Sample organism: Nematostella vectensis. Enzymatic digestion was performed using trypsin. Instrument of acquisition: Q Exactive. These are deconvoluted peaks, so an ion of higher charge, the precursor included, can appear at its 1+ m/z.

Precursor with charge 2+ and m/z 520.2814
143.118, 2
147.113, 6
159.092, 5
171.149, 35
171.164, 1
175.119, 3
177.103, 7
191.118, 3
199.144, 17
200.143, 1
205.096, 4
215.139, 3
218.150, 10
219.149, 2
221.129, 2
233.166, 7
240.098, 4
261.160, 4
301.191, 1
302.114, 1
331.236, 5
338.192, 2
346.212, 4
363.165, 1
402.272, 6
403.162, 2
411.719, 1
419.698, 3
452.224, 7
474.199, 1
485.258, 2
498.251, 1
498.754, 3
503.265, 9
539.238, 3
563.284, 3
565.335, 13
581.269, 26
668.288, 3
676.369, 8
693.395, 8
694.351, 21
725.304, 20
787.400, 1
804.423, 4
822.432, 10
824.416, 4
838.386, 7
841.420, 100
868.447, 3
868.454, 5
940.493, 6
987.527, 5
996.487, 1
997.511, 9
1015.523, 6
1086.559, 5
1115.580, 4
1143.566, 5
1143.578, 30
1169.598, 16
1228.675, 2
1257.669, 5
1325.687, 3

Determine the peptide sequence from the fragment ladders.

The neutral mass is 1038.548 Da for the 2+ precursor at m/z 520.2814.

y series, read from the C-terminus, beginning at water plus a proton (19.018):
y1 175.119: +156.101 = R
y3 452.224: +277.105 = a gap consistent with N + Y
y4 581.269: +129.045 = E
y5 694.351: +113.082 = L/I
y6 841.420: +147.069 = F
y7 940.493: +99.073 = V
The last y ion falls 99.06 short of MH+, which corresponds to V

b series, N-terminal residue first, counted from a proton (1.007):
b2 199.144: +198.137 = maybe V + V
b3 346.212: +147.068 = F

Sequence with mass gaps: VVFLE(277.105 Da)R. L is written for L/I.

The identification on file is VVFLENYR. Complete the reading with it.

Gap 277.105 -> NY (277.106)
The whole peptide comes to 1038.550 Da, against 1038.548 measured.

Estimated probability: 0.99
Annotation:
* 841.42 = y6
* 171.15 = a2
* 581.27 = y4
* 694.35 = y5
* 199.14 = b2
* 452.22 = y3
* 233.17 = int. FL-CO
* 940.49 = y7
* 346.21 = b3
* 261.16 = int. FL
* 175.12 = y1